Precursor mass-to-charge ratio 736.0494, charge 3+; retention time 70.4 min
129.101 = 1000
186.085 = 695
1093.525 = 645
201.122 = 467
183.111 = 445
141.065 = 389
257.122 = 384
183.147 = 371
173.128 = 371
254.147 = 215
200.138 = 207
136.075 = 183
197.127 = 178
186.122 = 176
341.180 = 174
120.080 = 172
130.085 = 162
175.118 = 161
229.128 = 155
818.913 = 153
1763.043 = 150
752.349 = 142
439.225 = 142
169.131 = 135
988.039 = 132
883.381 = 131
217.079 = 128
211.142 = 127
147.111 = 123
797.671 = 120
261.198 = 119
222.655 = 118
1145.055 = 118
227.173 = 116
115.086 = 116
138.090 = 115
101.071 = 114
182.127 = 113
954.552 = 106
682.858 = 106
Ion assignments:
ion	m/z
imm. F	120.080
y1-H2O	129.101
y1-NH3	130.085
y1	147.111
b3	186.085
a4	229.128
b4	257.122
b6-H2O	439.225
y7	752.349
y16^2+	818.913
y8	883.381
y10	1093.525
Best hit: GGAALSIASVTGKPIMFASNGEK (90%)
Molecular formula: C96H160N26O31S | Theoretical neutral mass: 2205.1464 Da | From protein: Signal recognition particle protein (ffh, O69874) | Precursor neutral mass: 2205.126 Da

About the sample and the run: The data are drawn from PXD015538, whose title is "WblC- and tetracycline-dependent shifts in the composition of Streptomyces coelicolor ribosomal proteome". The sample was obtained from Streptomyces coelicolor A3(2). Conditions of this sample: strain: A3(2); material: 70S ribosome fraction; genotype: wild type; treatment: untreated. Digested with trypsin. The instrument in this experiment was Q Exactive; ions were fragmented by HCD.